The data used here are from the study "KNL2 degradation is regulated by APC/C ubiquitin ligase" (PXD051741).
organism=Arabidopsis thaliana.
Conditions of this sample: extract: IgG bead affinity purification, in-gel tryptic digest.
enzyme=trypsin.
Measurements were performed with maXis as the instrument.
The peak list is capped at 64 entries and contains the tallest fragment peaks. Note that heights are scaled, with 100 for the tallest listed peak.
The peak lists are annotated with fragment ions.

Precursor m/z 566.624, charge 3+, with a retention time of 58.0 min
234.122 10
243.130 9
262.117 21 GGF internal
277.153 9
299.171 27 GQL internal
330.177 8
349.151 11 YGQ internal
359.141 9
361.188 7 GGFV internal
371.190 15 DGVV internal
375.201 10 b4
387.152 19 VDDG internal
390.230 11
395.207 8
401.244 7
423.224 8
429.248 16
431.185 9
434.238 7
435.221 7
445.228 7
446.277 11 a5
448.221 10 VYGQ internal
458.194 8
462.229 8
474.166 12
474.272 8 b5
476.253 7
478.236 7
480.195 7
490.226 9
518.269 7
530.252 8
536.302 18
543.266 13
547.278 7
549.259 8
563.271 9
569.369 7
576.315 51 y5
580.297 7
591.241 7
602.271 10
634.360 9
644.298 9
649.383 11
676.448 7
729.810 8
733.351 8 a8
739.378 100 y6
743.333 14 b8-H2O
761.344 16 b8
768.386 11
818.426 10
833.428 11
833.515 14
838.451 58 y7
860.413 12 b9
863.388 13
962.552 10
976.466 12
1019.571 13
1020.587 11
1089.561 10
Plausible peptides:
* LGGFVDDGVVYGQLMK	90%
Mods: none; Molecular formula: C77H120N18O23S; Calculated mass: 1696.8494 Da; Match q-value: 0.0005; Measured neutral mass: 1696.850 Da